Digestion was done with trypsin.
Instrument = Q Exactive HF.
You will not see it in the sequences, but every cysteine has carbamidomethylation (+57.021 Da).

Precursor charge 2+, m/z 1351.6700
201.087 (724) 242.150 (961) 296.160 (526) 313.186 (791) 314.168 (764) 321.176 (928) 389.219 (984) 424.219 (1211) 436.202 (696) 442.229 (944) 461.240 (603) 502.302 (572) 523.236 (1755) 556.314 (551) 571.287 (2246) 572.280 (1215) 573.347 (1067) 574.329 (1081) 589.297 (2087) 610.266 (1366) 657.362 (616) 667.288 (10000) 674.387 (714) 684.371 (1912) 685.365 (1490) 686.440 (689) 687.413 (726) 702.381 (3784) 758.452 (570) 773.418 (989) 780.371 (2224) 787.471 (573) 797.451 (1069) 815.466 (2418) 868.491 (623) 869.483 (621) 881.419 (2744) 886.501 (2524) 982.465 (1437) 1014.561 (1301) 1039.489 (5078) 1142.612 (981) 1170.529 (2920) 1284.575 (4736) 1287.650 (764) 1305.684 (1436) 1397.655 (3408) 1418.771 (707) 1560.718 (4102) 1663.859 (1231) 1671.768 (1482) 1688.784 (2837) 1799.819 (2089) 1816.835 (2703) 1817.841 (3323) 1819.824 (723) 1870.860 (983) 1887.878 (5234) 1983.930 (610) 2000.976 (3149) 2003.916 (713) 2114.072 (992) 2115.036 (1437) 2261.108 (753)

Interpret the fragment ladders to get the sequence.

The precursor's neutral mass is 2701.325 Da, given m/z 1351.6700 and charge 2+.

y ladder from the C-terminus, baseline water + proton = 19.018:
y(n) 321.176: +302.158 = an open gap
y(n) 436.202: +115.026 = D
y(n) 523.236: +87.034 = S
y(n) 610.266: +87.030 = S
y(n) 667.288: +57.022 = G
y(n) 780.371: +113.083 = L/I
y(n) 881.419: +101.048 = T
y(n) 982.465: +101.046 = T
y(n) 1039.489: +57.024 = G
y(n) 1170.529: +131.040 = M
y(n) 1284.575: +114.046 = N
y(n) 1397.655: +113.080 = L/I
y(n) 1560.718: +163.063 = Y
y(n) 1688.784: +128.066 = Q
y(n) 1816.835: +128.051 = Q
y(n) 1887.878: +71.043 = A
y(n) 2261.108: +373.230 = an open gap
Spacing between the final y ion and MH+: 441.22 = an open gap

With a proton (1.007) as the starting point, the b ladder from the N-terminus reads:
b2 201.087: +200.080 = a gap that could be A + E
b3 314.168: +113.081 = L/I
b4 442.229: +128.061 = Q
b5 589.297: +147.068 = F
b6 702.381: +113.084 = L/I
b7 815.466: +113.085 = L/I
b8 886.501: +71.035 = A
b9 1014.561: +128.060 = Q
b10 1142.612: +128.051 = Q
b11 1305.684: +163.072 = Y
b12 1418.771: +113.087 = L/I
b14 1663.859: +245.088 = a gap that could be M + N

So far the sequence reads (200.080 Da)LQFLLAQQYLNMGTTLGSSD(302.158 Da), with masses in place of the unread parts. L stands for leucine or isoleucine, which have the same mass.

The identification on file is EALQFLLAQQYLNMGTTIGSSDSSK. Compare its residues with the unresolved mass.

200.080 Da is EA, whose residues add up to 200.080.
302.158 Da is SSK, whose residues add up to 302.159.
The peptide's calculated mass is 2701.327 Da.

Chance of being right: 99%
Matched peaks: b2+ at 201.087; internal LQ at 242.150; b3-H2O+ at 296.160; internal ALQ at 313.186; b3+ at 314.168; y3+ at 321.176; internal LQF at 389.219; b4-H2O+ at 424.219; y4+ at 436.202; b4+ at 442.229; internal LQFL at 502.302; y5+ at 523.236; b5-H2O+ at 571.287; b5+ at 589.297; y6+ at 610.266; y7+ at 667.288; a6+ at 674.387; b6-H2O+ at 684.371; b6+ at 702.381; y8+ at 780.371; a7+ at 787.471; b7-H2O+ at 797.451; b7+ at 815.466; b8-H2O+ at 868.491; b8-NH3+ at 869.483; y9+ at 881.419; b8+ at 886.501; y10+ at 982.465; b9+ at 1014.561; y11+ at 1039.489; b10+ at 1142.612; y12+ at 1170.529; y13+ at 1284.575; b11+ at 1305.684; y14+ at 1397.655; b12+ at 1418.771; y15+ at 1560.718; b14+ at 1663.859; y16+ at 1688.784; y17-NH3+ at 1799.819; y17+ at 1816.835; y17+ M+1 at 1817.841; y18-NH3+ at 1870.860; y18+ at 1887.878; y19-NH3+ at 1983.930; y21+ at 2261.108